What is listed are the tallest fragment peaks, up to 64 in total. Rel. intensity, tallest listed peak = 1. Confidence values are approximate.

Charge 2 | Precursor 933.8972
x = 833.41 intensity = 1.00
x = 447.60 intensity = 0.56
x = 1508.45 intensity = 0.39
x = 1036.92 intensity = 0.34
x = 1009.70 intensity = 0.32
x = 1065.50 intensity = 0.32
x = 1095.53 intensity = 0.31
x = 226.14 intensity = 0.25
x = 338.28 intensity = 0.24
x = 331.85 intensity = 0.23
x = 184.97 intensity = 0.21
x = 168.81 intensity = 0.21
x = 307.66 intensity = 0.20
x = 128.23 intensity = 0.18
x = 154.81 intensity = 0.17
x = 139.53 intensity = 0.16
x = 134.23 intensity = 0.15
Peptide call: TDNGGDQNMTPAASASSSR (low)
Precursor neutral mass: 1865.780 Da
Fragment ions:
- 833.41: y(9)
- 1065.50: y(11)

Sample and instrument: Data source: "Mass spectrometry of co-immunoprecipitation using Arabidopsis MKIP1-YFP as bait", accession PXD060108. This sample is of Arabidopsis thaliana origin. Sample details: strain: Col-0; extract: anti-YFP co-immunoprecipitate. Protease for the digest: trypsin. The mass spectrometer was Q Exactive. Fragment peaks have been charge-reduced to 1+ wherever their charge could be determined.